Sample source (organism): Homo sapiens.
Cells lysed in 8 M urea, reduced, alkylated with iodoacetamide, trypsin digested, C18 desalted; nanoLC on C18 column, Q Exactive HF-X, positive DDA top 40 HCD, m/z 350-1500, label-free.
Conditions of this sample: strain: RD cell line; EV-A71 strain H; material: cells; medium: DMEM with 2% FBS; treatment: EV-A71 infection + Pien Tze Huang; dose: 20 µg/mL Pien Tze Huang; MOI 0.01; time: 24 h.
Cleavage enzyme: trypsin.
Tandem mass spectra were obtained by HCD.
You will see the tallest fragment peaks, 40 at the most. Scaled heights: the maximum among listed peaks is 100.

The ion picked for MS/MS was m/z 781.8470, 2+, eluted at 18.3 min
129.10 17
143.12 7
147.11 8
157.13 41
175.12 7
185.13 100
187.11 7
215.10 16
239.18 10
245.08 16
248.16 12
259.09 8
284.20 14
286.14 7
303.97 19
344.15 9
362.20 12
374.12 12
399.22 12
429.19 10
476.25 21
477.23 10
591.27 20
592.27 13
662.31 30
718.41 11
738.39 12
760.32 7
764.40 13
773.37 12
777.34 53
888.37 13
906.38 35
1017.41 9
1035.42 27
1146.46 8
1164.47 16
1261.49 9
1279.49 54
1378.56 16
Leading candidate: LAVDEEEN(+0.98)ADNNTK
Est. probability: 0.99
Modifications: deamidation on N8 | Molecular formula: C62H99N17O30 | Theoretical neutral mass: 1561.6744 Da | Precursor error: +3.2 ppm | Cleavages seen: 12 of 13 | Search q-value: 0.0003 | Measured neutral mass: 1561.679 Da
Fragment assignments:
- 129.10: y1-H2O
- 147.11: y1
- 157.13: a2
- 185.13: b2
- 187.11: int(VD-CO)
- 215.10: int(VD)
- 245.08: int(DE)
- 248.16: y2
- 259.09: int(EE)
- 284.20: b3
- 286.14: int(AVD)
- 344.15: int(VDE)
- 362.20: y3
- 374.12: int(DEE)
- 399.22: b4
- 476.25: y4
- 591.27: y5
- 662.31: y6
- 777.34: y7
- 888.37: y8-H2O
- 906.38: y8
- 1017.41: y9-H2O
- 1035.42: y9
- 1146.46: y10-H2O
- 1164.47: y10
- 1279.49: y11
- 1378.56: y12